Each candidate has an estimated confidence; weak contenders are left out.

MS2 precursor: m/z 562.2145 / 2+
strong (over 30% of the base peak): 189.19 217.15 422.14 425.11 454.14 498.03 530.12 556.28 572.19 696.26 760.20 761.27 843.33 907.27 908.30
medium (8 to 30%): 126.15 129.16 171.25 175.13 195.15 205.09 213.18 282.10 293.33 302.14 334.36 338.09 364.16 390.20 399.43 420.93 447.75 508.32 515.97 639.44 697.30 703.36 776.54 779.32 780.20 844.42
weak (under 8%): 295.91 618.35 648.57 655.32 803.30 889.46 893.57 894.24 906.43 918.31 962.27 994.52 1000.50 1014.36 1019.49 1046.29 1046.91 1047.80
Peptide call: SEM[+15.9949]GMM[+15.9949]SYR, probability 0.75; or SEM[+15.9949]GM[+15.9949]MSYR, probability 0.20
These differ only in where the modification sits.
Protein's organism: Danio rerio; Measured neutral mass: 1122.414 Da
Fragment matches (first sequence):
y1	175.13
a2	189.19
b2	217.15
y2	338.09
b3	364.16
b4	420.93
y3	425.11
y7^2	454.14
y4	572.19
y5	703.36
y6	760.20
y6 M+1	761.27
y7-18	889.46
y7	907.27
y7 M+1	908.30
y8-17	1019.49

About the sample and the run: Sample species: Danio rerio. Experimental condition: material: extracellular vesicles. Enzyme: trypsin. Spectra were acquired by HCD fragmentation; the instrument was LTQ Orbitrap. The fragment scans are low resolution (about ±0.5 m/z).